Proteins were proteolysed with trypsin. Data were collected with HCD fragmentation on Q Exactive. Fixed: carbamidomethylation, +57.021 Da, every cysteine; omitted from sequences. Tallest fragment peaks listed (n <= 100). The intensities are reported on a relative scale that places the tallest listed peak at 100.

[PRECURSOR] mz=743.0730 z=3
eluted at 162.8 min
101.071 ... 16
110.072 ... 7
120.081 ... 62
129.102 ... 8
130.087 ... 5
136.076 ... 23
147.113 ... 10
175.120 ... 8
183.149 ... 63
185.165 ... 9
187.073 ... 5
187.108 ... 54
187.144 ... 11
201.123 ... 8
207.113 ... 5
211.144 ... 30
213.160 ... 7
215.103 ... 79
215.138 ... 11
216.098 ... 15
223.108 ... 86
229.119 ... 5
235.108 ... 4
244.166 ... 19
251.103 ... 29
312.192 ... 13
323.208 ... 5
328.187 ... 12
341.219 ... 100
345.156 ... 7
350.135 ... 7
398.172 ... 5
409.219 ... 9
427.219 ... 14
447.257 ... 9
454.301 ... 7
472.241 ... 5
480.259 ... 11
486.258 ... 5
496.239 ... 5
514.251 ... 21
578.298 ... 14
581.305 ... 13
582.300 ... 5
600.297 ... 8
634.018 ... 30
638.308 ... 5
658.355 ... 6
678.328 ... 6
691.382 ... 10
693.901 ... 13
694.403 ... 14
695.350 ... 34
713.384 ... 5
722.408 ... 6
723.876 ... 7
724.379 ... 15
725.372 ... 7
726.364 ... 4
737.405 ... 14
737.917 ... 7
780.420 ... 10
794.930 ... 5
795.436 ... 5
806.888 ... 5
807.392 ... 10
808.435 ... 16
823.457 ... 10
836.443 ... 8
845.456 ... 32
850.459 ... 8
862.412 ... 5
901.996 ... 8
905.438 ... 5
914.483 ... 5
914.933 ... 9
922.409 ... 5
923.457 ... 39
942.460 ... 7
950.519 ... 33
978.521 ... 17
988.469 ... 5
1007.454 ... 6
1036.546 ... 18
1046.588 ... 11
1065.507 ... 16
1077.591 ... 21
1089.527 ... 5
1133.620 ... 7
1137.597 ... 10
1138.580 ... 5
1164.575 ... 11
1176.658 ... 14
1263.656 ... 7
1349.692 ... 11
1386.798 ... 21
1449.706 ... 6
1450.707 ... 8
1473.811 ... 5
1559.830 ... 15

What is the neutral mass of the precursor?
In daltons, 2226.197, from (m/z − 1.00728) × 3.

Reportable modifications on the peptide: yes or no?
None to report.

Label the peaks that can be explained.
101.07: Q immonium
110.07: H immonium
129.10: y1-H2O
130.09: y1-NH3
147.11: y1
187.11: a2
215.10: b2
244.17: y2
312.19: PIT internal
323.21: y3-H2O
328.19: b3
341.22: y3
427.22: PITD internal
454.30: y4
514.25: PITDS internal
634.02: y17+++
693.90: y12++
694.40: y12++ 13C
722.41: y6
794.93: y14++
795.44: y14++ 13C
836.44: y15-H2O++
845.46: y15++
850.46: y7
902.00: y16++
950.52: y17++
978.52: y8
1077.59: y9
1176.66: y10
1386.80: y12
1473.81: y13

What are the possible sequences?
1. DVIPITDSPIVVQQHMLPPK - 90%
Further peaks fit a co-eluting peptide: LTQEQLDNFTLDINTAYAR, 3+, precursor 742.70. Ions: y1 175.12, b2 215.14, y3 409.22, b4 472.24, y4 480.26, y5 581.31, b5 600.30, y6 695.35, b6 713.38, y7 808.44, y8 923.46, b8 942.46, y9 1036.55, b9 1089.53, y10 1137.60